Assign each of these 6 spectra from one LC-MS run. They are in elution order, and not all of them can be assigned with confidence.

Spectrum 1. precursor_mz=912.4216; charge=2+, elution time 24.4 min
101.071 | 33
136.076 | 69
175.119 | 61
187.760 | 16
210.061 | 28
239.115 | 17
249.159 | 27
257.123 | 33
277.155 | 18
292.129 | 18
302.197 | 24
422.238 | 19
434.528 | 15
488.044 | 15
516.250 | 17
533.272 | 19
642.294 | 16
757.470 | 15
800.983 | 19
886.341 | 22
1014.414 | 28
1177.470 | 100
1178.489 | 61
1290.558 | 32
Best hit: LYQQIYGADENHTDR with an M+1 precursor (confidence 90%)
Protein's organism: Phaeodactylum tricornutum
Labelled peaks: 101.071 = Imm-Q, 136.076 = Imm-Y, 175.119 = y1, 239.115 = int HT, 249.159 = a2, 257.123 = int QQ, 277.155 = b2, 292.129 = int YQ, 516.250 = b4-NH3, 533.272 = b4, 642.294 = y5, 1014.414 = y9, 1177.470 = y10, 1290.558 = y11

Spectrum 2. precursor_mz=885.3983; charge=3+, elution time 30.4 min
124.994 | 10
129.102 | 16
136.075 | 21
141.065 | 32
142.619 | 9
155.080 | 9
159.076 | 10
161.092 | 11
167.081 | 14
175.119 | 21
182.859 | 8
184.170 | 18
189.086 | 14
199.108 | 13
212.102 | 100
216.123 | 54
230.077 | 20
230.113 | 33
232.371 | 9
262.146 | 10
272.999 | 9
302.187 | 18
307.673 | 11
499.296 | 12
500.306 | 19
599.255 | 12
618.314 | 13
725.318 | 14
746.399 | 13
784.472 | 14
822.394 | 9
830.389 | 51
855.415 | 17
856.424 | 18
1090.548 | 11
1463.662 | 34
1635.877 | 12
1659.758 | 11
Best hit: GTAVYEEEDPVDEENTEKQESVR with an M+1 precursor (confidence 90%)
Protein's organism: Phaeodactylum tricornutum
Labelled peaks: 136.075 = Imm-Y, 141.065 = b2-H2O, 159.076 = b2, 175.119 = y1, 212.102 = b3-H2O, 230.113 = b3, 618.314 = y5, 830.389 = y14++, 1090.548 = y9, 1463.662 = y12, 1659.758 = y14

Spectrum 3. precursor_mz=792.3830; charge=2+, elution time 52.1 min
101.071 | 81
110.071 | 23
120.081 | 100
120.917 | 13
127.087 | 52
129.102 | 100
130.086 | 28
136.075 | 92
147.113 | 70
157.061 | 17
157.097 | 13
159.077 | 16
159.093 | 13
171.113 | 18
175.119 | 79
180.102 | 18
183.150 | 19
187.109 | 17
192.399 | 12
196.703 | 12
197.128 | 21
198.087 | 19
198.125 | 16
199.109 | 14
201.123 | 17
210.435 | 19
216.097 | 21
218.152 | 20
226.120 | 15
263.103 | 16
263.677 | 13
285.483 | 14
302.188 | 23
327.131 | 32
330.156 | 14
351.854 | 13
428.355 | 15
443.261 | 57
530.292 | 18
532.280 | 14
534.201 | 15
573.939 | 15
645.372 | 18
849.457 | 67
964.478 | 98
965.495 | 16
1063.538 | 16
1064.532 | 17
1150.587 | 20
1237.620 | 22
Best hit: ESQSSVDGFLAGTAGR with an M+2 precursor (confidence 99%)
Protein's organism: Phaeodactylum tricornutum
Labelled peaks: 101.071 = Imm-Q, 120.081 = Imm-F, 175.119 = y1, 327.131 = b3-H2O, 532.280 = y6, 645.372 = y7, 849.457 = y9, 964.478 = y10, 1063.538 = y11, 1064.532 = y11 isotope, 1150.587 = y12, 1237.620 = y13

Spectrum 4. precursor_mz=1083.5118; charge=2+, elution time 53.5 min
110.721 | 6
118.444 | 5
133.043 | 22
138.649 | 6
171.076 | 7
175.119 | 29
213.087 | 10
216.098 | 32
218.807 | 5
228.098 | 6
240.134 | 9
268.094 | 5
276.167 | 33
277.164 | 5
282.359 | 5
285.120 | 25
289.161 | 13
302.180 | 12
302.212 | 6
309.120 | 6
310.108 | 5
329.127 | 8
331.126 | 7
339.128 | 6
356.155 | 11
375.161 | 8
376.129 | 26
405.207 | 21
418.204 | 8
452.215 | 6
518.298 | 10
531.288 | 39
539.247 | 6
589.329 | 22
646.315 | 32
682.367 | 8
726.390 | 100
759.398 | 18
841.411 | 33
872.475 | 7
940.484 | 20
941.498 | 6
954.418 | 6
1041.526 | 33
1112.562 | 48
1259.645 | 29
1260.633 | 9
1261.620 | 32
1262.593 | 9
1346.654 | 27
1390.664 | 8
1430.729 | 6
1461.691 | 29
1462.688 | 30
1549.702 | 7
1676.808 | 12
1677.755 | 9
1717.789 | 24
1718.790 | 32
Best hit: IGSTESQDSFATVDHAIETR with an M+2 precursor (confidence 95%)
Protein's organism: Phaeodactylum tricornutum
Labelled peaks: 175.119 = y1, 216.098 = int SQ, 240.134 = b3-H2O, 276.167 = y2, 331.126 = int SQD, 405.207 = y3, 518.298 = y4, 589.329 = y5, 726.390 = y6, 841.411 = y7, 940.484 = y8, 1041.526 = y9, 1112.562 = y10, 1259.645 = y11, 1346.654 = y12, 1461.691 = y13, 1462.688 = y13 isotope, 1676.808 = y15

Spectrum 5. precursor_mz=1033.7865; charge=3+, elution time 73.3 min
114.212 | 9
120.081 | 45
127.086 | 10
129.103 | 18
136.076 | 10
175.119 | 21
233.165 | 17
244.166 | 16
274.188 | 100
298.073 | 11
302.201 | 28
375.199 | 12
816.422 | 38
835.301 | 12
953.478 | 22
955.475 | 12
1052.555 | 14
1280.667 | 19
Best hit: FLPGSAM[Oxidation]EC[Carbamidomethyl]DYDEDTAEVVHLENADVR with an M+1 precursor (confidence 60%)
Labelled peaks: 120.081 = Imm-F, 136.076 = Imm-Y, 175.119 = y1, 233.165 = a2, 274.188 = y2, 816.422 = y7, 953.478 = y8, 1052.555 = y9, 1280.667 = y11

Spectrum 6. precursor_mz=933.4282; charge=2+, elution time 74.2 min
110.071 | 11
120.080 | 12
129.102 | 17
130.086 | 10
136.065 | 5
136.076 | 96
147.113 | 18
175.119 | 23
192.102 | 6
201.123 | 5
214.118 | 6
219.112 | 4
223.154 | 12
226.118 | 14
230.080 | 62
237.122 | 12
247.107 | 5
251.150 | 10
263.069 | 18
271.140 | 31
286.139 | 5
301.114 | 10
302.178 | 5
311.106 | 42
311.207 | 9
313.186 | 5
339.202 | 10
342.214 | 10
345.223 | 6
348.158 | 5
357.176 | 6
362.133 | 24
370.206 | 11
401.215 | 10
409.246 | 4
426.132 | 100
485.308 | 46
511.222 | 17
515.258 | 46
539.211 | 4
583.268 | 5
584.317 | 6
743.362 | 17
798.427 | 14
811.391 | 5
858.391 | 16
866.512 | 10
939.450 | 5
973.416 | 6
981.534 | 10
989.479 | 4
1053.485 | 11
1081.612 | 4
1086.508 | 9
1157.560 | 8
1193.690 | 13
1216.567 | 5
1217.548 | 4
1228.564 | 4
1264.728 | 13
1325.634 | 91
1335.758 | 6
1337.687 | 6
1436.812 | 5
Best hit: YM[Oxidation]DIPAALDDLDNPER with an M+2 precursor (confidence 99%)
Protein's organism: Phaeodactylum tricornutum
Labelled peaks: 136.076 = Imm-Y, 175.119 = y1, 247.107 = b2-CH4SO, 263.069 = int M[Oxidation]D, 311.106 = b2, 362.133 = b3-CH4SO, 401.215 = y3, 426.132 = b3, 511.222 = a4, 515.258 = y4, 539.211 = b4, 583.268 = int PAALDD, 743.362 = y6, 858.391 = y7, 973.416 = y8, 1086.508 = y9, 1157.560 = y10, 1216.567 = b11-H2O, 1228.564 = y11, 1325.634 = y12

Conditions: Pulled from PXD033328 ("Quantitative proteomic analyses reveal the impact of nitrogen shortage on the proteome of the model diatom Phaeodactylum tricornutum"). Sample organism: Phaeodactylum tricornutum. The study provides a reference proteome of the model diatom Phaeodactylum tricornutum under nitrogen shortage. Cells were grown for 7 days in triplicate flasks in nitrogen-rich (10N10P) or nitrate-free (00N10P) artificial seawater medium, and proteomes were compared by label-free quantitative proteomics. Sample conditions: strain: Pt1 CCMP2561; material: cells; time: 7 days. Cleavage enzyme: trypsin. MS/MS on Q Exactive HF, fragmentation by HCD.